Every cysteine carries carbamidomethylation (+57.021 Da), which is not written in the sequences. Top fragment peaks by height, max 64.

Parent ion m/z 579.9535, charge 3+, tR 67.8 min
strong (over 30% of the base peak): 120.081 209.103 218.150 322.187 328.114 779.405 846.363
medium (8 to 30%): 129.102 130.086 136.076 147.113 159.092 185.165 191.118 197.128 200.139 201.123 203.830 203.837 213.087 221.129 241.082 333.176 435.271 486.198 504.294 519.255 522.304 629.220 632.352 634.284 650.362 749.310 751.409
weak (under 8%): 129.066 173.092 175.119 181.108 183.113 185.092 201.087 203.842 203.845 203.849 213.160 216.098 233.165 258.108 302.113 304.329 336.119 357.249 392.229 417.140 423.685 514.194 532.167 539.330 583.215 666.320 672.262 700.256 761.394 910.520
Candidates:
- AHLLSQEIPDDWDAK | 99%
Mods: none
Cleavages seen: 13 of 14
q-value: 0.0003
Observed mass: 1736.839 Da
Order not shown by the fragments: A1-H2
Peak assignments: 147.113 y1, 218.150 y2, 333.176 y3, 519.255 y4, 634.284 y5, 749.310 y6, 846.363 y7, 423.685 y7(2+), 209.103 b2, 322.187 b3, 435.271 b4, 522.304 b5, 650.362 b6, 779.405 b7, 129.102 y1-H2O, 130.086 y1-NH3, 200.139 y2-H2O, 201.123 y2-NH3, 504.294 b5-H2O, 632.352 b6-H2O, 761.394 b7-H2O, 181.108 a2, 751.409 a7, 185.092 PD-CO internal, 213.087 PD internal, 216.098 SQ internal, 258.108 QE internal, 302.113 DW internal, 328.114 PDD internal, 417.140 DDW internal, 514.194 PDDW internal, 532.167 DDWD internal, 629.220 PDDWD internal, 700.256 PDDWDA internal, 159.092 immonium W

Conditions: Cleaved with trypsin. These spectra were measured on Q Exactive.